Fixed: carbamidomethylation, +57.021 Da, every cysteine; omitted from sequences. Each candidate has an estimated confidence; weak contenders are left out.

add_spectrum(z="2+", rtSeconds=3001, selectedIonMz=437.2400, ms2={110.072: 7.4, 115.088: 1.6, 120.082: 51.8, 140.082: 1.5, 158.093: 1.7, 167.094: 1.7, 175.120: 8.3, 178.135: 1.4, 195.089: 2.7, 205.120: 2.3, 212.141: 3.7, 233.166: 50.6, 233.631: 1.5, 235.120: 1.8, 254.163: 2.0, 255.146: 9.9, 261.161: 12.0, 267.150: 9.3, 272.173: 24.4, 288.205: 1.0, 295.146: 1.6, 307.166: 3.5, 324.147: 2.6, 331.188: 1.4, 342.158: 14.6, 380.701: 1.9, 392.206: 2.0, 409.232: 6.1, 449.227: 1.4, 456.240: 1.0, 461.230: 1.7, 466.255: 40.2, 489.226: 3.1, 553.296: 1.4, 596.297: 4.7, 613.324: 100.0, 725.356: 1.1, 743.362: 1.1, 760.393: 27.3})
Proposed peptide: IFFGHPR 0.90
Mods: none
Formula: C43H60N12O8
Calculated mass: 872.4657 Da
Bond coverage: 6 of 6
Neutral mass: 872.465 Da
Order not fixed by the main ion series: none
Marked peaks:
- 175.120: y1
- 272.173: y2
- 409.232: y3
- 466.255: y4
- 233.631: y4^2+
- 613.324: y5
- 307.166: y5^2+
- 760.393: y6
- 380.701: y6^2+
- 261.161: b2
- 158.093: y1-NH3
- 254.163: y2-H2O
- 255.146: y2-NH3
- 392.206: y3-NH3
- 449.227: y4-NH3
- 596.297: y5-NH3
- 743.362: y6-NH3
- 233.166: a2
- 167.094: internal GH-CO
- 195.089: internal GH
- 235.120: internal HP
- 267.150: internal FF-CO
- 295.146: internal FF
- 342.158: internal FGH
- 489.226: internal FFGH
- 110.072: imm. H
- 120.082: imm. F

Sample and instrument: Sample species: Homo sapiens. Fragmented by HCD.